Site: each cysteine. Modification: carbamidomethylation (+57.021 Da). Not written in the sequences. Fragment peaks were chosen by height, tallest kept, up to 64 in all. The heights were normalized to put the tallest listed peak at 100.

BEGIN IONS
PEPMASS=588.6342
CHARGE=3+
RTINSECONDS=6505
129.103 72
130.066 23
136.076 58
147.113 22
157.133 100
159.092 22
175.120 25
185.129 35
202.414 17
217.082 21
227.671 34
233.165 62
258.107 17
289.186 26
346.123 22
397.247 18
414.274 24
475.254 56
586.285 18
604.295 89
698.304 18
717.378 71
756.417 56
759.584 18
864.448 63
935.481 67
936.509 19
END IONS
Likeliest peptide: ALSEEWLAFLEGEAAK (confidence 0.99)
Theoretical neutral mass: 1762.8778 Da | Precursor mass error: +1.7 ppm | Backbone bonds with an ion: 8 of 15 | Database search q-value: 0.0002 | Source protein: Tetratricopeptide repeat protein (MXAN_6891, Q1CX67) | Protein's organism: Myxococcus xanthus | Measured neutral mass: 1762.881 Da
Peak assignments: a2+ 157.133, y6+ 604.295, y1-H2O+ 129.103, y7+ 717.378, y9+ 935.481, y8+ 864.448, y5+ 475.254, b2+ 185.129, y3+ 289.186, immonium W 159.092, internal-SEE 346.123, y1+ 147.113, internal-SE 217.082, y6-H2O+ 586.285, internal-GEA 258.107

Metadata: Sample origin: Myxococcus xanthus DK 1622. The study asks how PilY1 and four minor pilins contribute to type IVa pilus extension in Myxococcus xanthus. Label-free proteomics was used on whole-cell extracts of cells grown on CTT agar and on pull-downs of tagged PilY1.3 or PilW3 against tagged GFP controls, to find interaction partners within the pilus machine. Sample details: strain: DK1622 derivative. The digestion used trypsin. Analysis was carried out on Q Exactive.